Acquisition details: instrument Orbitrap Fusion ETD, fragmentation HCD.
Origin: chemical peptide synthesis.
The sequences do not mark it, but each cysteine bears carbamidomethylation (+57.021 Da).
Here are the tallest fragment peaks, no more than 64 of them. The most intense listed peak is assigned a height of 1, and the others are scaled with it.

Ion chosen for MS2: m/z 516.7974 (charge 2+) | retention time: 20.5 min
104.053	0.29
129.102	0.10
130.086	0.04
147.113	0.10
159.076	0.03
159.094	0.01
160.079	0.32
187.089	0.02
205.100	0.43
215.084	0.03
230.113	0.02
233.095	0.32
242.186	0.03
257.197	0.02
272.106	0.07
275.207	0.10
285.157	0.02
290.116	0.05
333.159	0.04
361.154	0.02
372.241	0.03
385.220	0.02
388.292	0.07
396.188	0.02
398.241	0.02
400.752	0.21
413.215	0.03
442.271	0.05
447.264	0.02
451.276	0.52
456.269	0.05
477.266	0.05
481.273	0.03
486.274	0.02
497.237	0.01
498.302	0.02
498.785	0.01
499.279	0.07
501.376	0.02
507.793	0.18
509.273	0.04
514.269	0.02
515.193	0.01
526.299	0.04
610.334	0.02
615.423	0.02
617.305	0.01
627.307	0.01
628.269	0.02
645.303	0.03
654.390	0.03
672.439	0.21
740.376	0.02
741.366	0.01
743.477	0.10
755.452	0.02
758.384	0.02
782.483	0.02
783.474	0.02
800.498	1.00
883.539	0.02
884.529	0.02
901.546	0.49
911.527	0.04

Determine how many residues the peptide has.
Number of residues: 10.

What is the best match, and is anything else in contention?
* MTGAGNILKK (99%)

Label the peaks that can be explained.
147.113 (y1); 275.207 (y2); 388.292 (y3); 501.376 (y4); 615.423 (y5); 672.439 (y6); 743.477 (y7); 372.241 (y7^2); 800.498 (y8); 400.752 (y8^2); 901.546 (y9); 451.276 (y9^2); 233.095 (b2); 290.116 (b3); 361.154 (b4); 645.303 (b7); 758.384 (b8); 129.102 (y1-H2O); 130.086 (y1-NH3); 257.197 (y2-H2O); 783.474 (y8-NH3); 883.539 (y9-H2O); 442.271 (y9-H2O^2); 215.084 (b2-H2O); 272.106 (b3-H2O); 515.193 (b6-NH3); 740.376 (b8-H2O); 741.366 (b8-NH3); 205.100 (a2); 333.159 (a4); 617.305 (a7); 507.793 (precursor-H2O^2); 159.076 (int. TG); 230.113 (int. TGA); 242.186 (int. LK); 285.157 (int. GNI); 398.241 (int. GNIL); 104.053 (imm M); 884.529 (y9-H2O M+1)

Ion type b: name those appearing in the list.
b2, b3, b4, b7 and b8.

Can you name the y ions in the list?
y1, y2, y3, y4, y5, y6, y7, y8 and y9.